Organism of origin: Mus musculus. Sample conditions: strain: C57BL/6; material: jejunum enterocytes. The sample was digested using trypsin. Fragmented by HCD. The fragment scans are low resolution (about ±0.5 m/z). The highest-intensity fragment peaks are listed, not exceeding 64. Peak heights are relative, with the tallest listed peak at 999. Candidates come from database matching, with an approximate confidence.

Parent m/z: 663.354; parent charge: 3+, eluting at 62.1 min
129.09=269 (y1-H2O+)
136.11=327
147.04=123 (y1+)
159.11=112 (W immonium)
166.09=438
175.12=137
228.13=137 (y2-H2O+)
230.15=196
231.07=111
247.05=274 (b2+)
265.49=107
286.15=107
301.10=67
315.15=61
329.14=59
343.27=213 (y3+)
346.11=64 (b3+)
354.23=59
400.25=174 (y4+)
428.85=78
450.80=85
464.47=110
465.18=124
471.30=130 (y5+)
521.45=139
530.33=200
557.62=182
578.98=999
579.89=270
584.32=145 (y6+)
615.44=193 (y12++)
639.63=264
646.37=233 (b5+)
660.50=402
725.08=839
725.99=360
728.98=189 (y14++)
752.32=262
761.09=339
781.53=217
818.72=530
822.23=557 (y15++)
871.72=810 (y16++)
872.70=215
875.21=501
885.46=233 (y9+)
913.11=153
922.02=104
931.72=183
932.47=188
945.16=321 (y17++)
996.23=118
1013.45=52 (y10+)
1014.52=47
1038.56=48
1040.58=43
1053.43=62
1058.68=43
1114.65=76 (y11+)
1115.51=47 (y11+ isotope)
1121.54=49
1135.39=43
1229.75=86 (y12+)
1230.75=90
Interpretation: VM[Oxidation]VWNLDTKDSVIAGPVK
Estimated confidence: confident
Modifications: oxidation on M2
Molecular formula: C89H146N22O27S
Monoisotopic mass: 1987.0448 Da
Protein: Coronin-2A (Coro2a, Q8C0P5)
Protein positions: 157-174
Organism: Mus musculus
Order taken from the database: D10-V12, P16-V17